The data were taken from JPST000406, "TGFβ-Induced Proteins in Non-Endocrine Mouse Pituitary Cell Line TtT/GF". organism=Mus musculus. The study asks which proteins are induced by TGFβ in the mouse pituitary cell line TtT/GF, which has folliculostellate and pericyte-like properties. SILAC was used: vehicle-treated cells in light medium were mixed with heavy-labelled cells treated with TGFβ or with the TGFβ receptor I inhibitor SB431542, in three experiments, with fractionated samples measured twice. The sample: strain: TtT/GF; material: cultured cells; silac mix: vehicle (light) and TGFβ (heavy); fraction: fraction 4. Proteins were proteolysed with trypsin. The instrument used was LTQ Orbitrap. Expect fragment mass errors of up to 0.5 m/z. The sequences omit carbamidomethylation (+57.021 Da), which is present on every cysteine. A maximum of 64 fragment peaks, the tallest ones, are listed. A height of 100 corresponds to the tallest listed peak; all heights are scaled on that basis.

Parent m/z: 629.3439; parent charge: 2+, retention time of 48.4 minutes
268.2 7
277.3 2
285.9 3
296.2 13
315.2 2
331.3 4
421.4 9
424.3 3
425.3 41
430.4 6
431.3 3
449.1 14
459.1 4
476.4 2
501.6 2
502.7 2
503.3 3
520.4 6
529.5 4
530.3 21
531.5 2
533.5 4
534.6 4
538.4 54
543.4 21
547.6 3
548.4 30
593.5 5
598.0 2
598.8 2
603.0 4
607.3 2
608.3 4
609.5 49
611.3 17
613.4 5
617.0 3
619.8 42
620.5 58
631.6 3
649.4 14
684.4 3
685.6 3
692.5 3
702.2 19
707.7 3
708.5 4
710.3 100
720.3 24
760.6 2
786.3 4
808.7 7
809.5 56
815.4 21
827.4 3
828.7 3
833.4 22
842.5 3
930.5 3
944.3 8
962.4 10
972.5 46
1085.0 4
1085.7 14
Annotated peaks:
  296.2 y2 +DR[Label:13C(6)]
  425.3 y3 +E
  538.4 y4 +I
  609.5 y5 +A
  710.3 y6 +T
  809.5 y7 +V
  972.5 y8 +Y
  1085.7 y9 +L
  543.4 y9^2+
  449.1 b4
  548.4 b5 +V
  649.4 b6 +T
  720.3 b7 +A
  833.4 b8 +I
  962.4 b9 +E
  268.2 b3-H2O
  530.3 b5-H2O
  702.2 b7-H2O
  815.4 b8-H2O
  421.4 a4
  620.5 parent-H2O^2+
Best match: ATLYVTAIEDR[Label:13C(6)] (confidence 99%)
Error: +1.9 ppm | Bonds covered: 8 of 10 | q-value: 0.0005 | Taxon: Mus musculus